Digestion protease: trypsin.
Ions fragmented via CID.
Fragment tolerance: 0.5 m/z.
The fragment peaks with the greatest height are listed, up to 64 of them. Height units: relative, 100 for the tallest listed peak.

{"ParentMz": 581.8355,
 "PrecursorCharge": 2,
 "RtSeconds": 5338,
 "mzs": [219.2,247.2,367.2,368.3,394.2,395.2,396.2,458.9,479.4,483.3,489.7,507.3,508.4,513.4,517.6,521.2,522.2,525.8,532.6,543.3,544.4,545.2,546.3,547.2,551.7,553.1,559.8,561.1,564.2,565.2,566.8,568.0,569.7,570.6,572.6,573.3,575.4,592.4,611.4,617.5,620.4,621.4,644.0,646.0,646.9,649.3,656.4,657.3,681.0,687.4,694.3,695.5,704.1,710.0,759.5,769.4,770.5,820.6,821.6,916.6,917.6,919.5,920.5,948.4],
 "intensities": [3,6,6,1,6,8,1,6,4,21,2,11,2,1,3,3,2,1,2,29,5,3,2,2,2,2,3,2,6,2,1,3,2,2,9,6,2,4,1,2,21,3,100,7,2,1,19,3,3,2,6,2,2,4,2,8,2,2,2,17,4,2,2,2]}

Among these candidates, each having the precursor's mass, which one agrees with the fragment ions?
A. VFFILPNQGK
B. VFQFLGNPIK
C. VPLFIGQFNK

Choice A (VFFILPNQGK).

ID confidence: secure
Labelled peaks:
- 543.3: y5
- 656.4: y6
- 769.4: y7
- 916.6: y8
- 458.9: y8^2
- 247.2: b2
- 394.2: b3
- 507.3: b4
- 620.4: b5
- 219.2: a2
- 479.4: a4
- 592.4: a5
- 572.6: precursor-H2O^2
- 508.4: b4+i
- 544.4: y5+i
- 621.4: b5+i
- 657.3: y6+i
- 770.5: y7+i
- 917.6: y8+i